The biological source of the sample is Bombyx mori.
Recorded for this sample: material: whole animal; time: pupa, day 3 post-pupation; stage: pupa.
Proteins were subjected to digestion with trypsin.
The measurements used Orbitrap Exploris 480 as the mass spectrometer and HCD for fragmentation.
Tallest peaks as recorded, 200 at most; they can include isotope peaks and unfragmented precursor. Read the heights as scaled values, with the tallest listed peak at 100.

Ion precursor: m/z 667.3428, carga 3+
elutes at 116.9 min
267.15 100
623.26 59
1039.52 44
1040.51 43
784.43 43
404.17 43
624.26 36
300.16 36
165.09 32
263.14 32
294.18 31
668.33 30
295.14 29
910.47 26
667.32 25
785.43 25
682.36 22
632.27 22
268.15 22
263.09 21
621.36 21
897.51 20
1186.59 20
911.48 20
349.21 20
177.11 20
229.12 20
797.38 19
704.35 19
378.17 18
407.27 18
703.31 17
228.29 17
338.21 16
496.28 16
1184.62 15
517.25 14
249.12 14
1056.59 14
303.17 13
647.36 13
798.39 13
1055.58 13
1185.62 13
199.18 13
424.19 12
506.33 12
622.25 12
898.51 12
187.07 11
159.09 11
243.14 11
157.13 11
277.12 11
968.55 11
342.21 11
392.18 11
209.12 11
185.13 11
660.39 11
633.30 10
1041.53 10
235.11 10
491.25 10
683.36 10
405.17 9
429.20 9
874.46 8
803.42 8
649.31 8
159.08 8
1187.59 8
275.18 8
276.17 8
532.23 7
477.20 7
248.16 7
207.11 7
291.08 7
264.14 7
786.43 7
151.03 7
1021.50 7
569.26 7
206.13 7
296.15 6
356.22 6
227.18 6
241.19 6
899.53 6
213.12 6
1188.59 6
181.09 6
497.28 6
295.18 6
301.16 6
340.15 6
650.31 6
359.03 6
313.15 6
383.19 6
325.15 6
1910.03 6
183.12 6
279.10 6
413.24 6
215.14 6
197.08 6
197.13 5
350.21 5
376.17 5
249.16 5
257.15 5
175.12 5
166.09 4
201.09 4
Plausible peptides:
#1 C[Pyro-carbamidomethyl]FLLDAIESAIYDVIFK [likely, 75%]
#2 something unlisted [long shot, 25%]
Peak annotations:
294.18	y2+
407.27	y3+
506.33	y4+
621.36	y5+
784.43	y6+
897.51	y7+
968.55	y8+
1055.58	y9+
1184.62	y10+
291.08	b2+
404.17	b3+
517.25	b4+
632.27	b5+
703.31	b6+
263.09	a2+
376.17	a3+
300.16	int LDA
342.21	int LLD
378.17	int YDV
392.18	int IYD
429.20	int DAIE
491.25	int IYDV
301.16	int LDA 13C
405.17	b3+ 13C
785.43	y6+ 13C
786.43	y6+ 13C2
898.51	y7+ 13C
1056.59	y9+ 13C
1185.62	y10+ 13C